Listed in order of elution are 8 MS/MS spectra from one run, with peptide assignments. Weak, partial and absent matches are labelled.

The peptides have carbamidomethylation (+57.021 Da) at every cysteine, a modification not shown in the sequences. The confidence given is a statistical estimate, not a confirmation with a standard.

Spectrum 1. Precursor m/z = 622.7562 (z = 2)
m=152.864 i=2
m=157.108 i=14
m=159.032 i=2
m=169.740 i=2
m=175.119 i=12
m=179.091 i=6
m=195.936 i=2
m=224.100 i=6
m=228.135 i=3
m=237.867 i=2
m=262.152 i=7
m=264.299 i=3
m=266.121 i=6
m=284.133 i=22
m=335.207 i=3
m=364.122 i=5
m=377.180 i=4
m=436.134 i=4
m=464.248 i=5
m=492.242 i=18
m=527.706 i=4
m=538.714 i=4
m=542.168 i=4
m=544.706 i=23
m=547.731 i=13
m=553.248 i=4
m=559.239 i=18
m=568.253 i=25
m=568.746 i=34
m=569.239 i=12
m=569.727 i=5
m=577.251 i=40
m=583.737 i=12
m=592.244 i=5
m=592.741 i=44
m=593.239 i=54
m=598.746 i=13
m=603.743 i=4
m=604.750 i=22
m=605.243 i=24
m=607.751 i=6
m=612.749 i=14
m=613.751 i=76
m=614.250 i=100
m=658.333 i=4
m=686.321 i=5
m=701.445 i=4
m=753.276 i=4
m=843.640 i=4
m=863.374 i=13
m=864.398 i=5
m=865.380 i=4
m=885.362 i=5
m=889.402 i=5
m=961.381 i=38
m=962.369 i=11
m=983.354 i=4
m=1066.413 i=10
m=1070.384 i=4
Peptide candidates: unidentified
Observed mass: 1243.498 Da

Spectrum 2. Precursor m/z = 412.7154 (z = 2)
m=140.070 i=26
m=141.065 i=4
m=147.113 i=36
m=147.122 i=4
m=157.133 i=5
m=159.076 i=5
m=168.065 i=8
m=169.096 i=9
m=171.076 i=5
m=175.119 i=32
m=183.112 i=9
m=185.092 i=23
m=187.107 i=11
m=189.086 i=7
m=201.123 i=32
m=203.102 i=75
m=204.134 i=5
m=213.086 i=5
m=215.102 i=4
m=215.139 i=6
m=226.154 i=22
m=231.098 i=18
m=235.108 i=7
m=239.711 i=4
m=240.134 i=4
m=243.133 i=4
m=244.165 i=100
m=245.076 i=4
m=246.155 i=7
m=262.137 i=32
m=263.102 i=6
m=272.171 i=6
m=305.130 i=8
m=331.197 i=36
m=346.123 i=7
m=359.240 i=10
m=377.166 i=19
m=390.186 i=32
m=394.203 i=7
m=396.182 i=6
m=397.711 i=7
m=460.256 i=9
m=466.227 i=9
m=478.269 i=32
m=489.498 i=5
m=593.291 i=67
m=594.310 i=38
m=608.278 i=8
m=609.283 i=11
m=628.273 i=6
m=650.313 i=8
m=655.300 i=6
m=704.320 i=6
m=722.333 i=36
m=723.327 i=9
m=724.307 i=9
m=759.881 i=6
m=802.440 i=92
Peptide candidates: unknown
Observed mass: 823.416 Da

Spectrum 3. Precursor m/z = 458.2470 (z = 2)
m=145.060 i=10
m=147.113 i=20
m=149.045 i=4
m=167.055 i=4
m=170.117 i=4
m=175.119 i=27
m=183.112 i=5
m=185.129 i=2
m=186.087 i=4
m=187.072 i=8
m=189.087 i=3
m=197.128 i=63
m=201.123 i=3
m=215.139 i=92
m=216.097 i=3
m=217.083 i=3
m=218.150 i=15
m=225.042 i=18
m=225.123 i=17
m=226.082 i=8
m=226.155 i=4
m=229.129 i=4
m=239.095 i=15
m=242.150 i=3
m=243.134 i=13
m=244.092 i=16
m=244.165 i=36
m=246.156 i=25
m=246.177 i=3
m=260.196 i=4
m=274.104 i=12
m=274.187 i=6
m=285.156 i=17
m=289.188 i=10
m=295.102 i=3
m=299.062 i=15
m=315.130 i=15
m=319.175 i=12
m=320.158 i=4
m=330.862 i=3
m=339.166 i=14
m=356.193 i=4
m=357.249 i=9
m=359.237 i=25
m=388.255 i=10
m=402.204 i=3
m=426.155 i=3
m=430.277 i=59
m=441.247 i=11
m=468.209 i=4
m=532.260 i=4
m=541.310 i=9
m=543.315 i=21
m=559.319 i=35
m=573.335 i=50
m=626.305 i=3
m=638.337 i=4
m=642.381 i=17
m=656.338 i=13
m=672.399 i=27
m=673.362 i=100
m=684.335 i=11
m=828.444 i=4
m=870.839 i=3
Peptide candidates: {"EINEALAR": "98%"}
Chemical formula: C38H66N12O14
Bond coverage: 6 of 7
Source protein: Isopentenyl-diphosphate delta-isomerase (fni, Q6MMK2)
Position in protein: 83-90
Observed mass: 914.479 Da
Residues the ladder does not order: E1-I2
Ions assigned:
m=145.060 i=10 ?
m=147.113 i=20 ?
m=149.045 i=4 ?
m=167.055 i=4 ?
m=170.117 i=4 ?
m=175.119 i=27 y1
m=183.112 i=5 ?
m=185.129 i=2 int AL
m=186.087 i=4 ?
m=187.072 i=8 ?
m=189.087 i=3 ?
m=197.128 i=63 ?
m=201.123 i=3 ?
m=215.139 i=92 a2
m=216.097 i=3 int NE-CO
m=217.083 i=3 ?
m=218.150 i=15 ?
m=225.042 i=18 ?
m=225.123 i=17 b2-H2O
m=226.082 i=8 int NE-H2O
m=226.155 i=4 ?
m=229.129 i=4 y2-NH3
m=239.095 i=15 ?
m=242.150 i=3 ?
m=243.134 i=13 b2
m=244.092 i=16 int NE
m=244.165 i=36 ?
m=246.156 i=25 y2
m=246.177 i=3 ?
m=260.196 i=4 ?
m=274.104 i=12 ?
m=274.187 i=6 ?
m=285.156 i=17 ?
m=289.188 i=10 ?
m=295.102 i=3 ?
m=299.062 i=15 ?
m=315.130 i=15 int NEA
m=319.175 i=12 ?
m=320.158 i=4 ?
m=330.862 i=3 ?
m=339.166 i=14 b3-H2O
m=356.193 i=4 ?
m=357.249 i=9 ?
m=359.237 i=25 y3
m=388.255 i=10 ?
m=402.204 i=3 ?
m=426.155 i=3 ?
m=430.277 i=59 y4
m=441.247 i=11 ?
m=468.209 i=4 b4-H2O
m=532.260 i=4 ?
m=541.310 i=9 y5-H2O
m=543.315 i=21 ?
m=559.319 i=35 y5
m=573.335 i=50 ?
m=626.305 i=3 ?
m=638.337 i=4 ?
m=642.381 i=17 ?
m=656.338 i=13 y6-NH3
m=672.399 i=27 ?
m=673.362 i=100 y6
m=684.335 i=11 ?
m=828.444 i=4 ?
m=870.839 i=3 ?
Probable second peptide in the scan: ELVGQVAAK (2+, m/z 457.77): 147.113 [y1], 218.150 [y2], 289.188 [y3], 388.255 [y4], 573.335 [y6], 672.399 [y7]

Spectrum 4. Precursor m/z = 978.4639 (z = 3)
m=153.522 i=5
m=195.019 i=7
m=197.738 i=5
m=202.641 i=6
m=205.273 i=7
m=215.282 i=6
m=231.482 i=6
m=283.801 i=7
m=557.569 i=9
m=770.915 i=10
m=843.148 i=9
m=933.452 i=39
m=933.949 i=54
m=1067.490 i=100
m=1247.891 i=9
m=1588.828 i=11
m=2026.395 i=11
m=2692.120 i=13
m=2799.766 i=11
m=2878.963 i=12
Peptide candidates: no confident match
Observed mass: 2932.370 Da

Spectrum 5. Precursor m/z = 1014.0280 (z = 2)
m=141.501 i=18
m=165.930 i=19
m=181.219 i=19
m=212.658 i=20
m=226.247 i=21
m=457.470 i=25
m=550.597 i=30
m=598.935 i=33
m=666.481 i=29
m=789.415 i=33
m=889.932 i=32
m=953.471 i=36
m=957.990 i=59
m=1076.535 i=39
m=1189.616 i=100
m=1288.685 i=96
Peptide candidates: {"LPAGTNGQVLTADSAQASGLR": "60%"}
Observed mass: 2026.041 Da
Ions assigned:
m=141.501 i=18 ?
m=165.930 i=19 ?
m=181.219 i=19 ?
m=212.658 i=20 ?
m=226.247 i=21 ?
m=457.470 i=25 ?
m=550.597 i=30 ?
m=598.935 i=33 ?
m=666.481 i=29 ?
m=789.415 i=33 y8
m=889.932 i=32 ?
m=953.471 i=36 ?
m=957.990 i=59 ?
m=1076.535 i=39 y11
m=1189.616 i=100 y12
m=1288.685 i=96 y13

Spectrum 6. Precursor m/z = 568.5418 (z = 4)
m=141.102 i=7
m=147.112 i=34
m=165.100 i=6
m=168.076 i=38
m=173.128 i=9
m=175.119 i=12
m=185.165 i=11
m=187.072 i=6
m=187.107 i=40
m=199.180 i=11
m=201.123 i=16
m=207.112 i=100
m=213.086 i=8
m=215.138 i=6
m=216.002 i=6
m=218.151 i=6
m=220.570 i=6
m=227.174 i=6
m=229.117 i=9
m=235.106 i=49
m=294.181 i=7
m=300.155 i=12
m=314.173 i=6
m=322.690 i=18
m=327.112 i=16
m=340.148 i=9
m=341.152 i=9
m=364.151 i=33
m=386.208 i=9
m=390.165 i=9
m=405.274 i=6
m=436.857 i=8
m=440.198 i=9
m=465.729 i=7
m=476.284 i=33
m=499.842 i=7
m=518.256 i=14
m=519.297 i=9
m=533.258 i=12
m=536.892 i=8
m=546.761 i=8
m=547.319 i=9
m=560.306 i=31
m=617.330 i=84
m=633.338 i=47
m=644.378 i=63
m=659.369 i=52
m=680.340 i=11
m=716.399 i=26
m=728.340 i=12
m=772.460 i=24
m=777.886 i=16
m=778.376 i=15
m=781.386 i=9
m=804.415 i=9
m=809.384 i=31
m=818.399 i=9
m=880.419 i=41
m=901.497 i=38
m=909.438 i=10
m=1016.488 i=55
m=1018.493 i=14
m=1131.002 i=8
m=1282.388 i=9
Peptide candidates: unknown
Observed mass: 2270.138 Da

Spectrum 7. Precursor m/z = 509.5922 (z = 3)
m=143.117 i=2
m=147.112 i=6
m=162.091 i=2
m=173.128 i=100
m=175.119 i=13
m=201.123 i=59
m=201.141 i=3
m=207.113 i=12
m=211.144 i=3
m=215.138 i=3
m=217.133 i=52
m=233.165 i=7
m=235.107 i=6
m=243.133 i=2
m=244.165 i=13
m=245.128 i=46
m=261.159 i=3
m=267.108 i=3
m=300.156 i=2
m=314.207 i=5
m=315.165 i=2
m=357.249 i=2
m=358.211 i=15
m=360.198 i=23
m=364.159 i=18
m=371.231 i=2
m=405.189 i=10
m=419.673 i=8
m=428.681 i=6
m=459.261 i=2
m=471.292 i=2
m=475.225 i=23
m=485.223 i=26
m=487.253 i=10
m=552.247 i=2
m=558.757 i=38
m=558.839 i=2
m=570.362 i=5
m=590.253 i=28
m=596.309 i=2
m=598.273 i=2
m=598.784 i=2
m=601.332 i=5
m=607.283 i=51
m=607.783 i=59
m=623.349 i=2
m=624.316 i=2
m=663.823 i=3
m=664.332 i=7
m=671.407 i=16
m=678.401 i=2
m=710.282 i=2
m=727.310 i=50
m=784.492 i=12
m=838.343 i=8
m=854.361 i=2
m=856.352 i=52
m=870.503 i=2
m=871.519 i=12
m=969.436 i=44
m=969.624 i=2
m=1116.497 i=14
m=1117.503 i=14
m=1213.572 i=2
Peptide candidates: no confident match
Observed mass: 1525.755 Da
Seems to contain ions of: FSLTVNLPK (2+, m/z 509.80): 147.112 [y1], 235.107 [b2], 244.165 [y2], 357.249 [y3], 471.292 [y4], 570.362 [y5], 671.407 [y6], 784.492 [y7], 871.519 [y8]

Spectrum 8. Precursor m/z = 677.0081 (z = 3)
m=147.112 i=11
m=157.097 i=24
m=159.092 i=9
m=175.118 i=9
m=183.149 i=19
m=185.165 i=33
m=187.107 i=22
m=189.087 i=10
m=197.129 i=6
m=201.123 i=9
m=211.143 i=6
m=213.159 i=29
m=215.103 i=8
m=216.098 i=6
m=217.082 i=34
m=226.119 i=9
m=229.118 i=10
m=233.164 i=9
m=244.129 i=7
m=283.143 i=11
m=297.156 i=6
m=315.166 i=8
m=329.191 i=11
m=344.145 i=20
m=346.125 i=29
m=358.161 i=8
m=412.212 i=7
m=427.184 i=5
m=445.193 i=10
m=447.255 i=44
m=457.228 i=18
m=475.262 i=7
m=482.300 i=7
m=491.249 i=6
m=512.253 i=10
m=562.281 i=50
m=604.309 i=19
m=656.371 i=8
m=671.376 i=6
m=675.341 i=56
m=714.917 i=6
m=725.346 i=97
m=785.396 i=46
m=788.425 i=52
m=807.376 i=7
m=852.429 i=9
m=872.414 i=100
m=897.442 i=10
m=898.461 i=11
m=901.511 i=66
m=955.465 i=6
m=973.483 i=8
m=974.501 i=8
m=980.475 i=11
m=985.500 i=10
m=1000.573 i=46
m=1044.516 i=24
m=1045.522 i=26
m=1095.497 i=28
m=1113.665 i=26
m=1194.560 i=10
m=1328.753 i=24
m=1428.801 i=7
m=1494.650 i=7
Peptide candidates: {"FPVWESLGGALFYDGGSVK": "90%"}
Chemical formula: C97H137N21O27
Bond coverage: 7 of 18
Source protein: Bacterial surface antigen (Bd2495, Q6MKB1)
Position in protein: 858-876
Observed mass: 2028.002 Da
Residues the ladder does not order: F1-G9, G15-V18
Ions assigned:
m=147.112 i=11 y1
m=157.097 i=24 ?
m=159.092 i=9 W immonium
m=175.118 i=9 ?
m=183.149 i=19 ?
m=185.165 i=33 ?
m=187.107 i=22 y4-NH3^2+
m=189.087 i=10 ?
m=197.129 i=6 ?
m=201.123 i=9 ?
m=211.143 i=6 ?
m=213.159 i=29 ?
m=215.103 i=8 ?
m=216.098 i=6 ?
m=217.082 i=34 ?
m=226.119 i=9 int GSV-H2O
m=229.118 i=10 ?
m=233.164 i=9 ?
m=244.129 i=7 int GSV
m=283.143 i=11 ?
m=297.156 i=6 ?
m=315.166 i=8 int SLGG
m=329.191 i=11 ?
m=344.145 i=20 ?
m=346.125 i=29 ?
m=358.161 i=8 ?
m=412.212 i=7 ?
m=427.184 i=5 ?
m=445.193 i=10 ?
m=447.255 i=44 y5
m=457.228 i=18 ?
m=475.262 i=7 ?
m=482.300 i=7 ?
m=491.249 i=6 ?
m=512.253 i=10 int PVWE
m=562.281 i=50 y6
m=604.309 i=19 ?
m=656.371 i=8 ?
m=671.376 i=6 ?
m=675.341 i=56 ?
m=714.917 i=6 ?
m=725.346 i=97 y7
m=785.396 i=46 ?
m=788.425 i=52 ?
m=807.376 i=7 ?
m=852.429 i=9 ?
m=872.414 i=100 y8
m=897.442 i=10 ?
m=898.461 i=11 ?
m=901.511 i=66 ?
m=955.465 i=6 b9-H2O
m=973.483 i=8 b9
m=974.501 i=8 ?
m=980.475 i=11 ?
m=985.500 i=10 y9
m=1000.573 i=46 ?
m=1044.516 i=24 b10
m=1045.522 i=26 b10 iso1
m=1095.497 i=28 ?
m=1113.665 i=26 ?
m=1194.560 i=10 ?
m=1328.753 i=24 ?
m=1428.801 i=7 ?
m=1494.650 i=7 ?

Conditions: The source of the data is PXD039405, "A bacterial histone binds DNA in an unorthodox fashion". Sample conditions: organism: Bdellovibrio bacteriovorus; material: cells; extract: whole cell extract; method: Q Exactive, HCD, 120 min gradient. Cleavage enzyme: trypsin. Fragmented using HCD.